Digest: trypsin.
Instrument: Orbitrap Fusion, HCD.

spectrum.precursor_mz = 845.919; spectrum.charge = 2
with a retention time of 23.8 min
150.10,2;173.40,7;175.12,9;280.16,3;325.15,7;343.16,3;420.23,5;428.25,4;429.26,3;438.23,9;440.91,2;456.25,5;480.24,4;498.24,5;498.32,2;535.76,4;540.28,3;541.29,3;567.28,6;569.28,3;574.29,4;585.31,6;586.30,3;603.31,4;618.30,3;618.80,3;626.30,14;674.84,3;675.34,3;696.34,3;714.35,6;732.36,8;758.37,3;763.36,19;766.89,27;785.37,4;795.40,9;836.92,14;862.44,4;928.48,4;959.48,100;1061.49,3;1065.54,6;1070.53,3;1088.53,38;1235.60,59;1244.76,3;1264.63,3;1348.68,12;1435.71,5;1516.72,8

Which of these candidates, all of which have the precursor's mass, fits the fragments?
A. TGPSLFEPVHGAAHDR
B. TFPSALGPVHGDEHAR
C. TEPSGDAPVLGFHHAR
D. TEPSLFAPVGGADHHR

A fits best. Match counts for b and y ions: 24 for A, 3 for B, 3 for C and 4 for D.

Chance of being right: 0.99
Peaks accounted for:
y1 175.12
b4-H2O 325.15
b4 343.16
a5 428.25
b5-H2O 438.23
b5 456.25
y9++ 480.24
y4 498.24
y10-H2O++ 535.76
y5 569.28
internal PSLFE 574.29
b6-H2O 585.31
b6 603.31
y11++ 618.30
y11++ 13C 618.80
y6 626.30
y12++ 674.84
y12++ 13C 675.34
b7-H2O 714.35
b7 732.36
y14-NH3++ 758.37
y7 763.36
y14++ 766.89
y15++ 795.40
parent-H2O++ 836.92
y8 862.44
b9 928.48
y9 959.48
b10 1065.54
y10-H2O 1070.53
y10 1088.53
y11 1235.60
b13 1264.63
y12 1348.68
y13 1435.71
b15 1516.72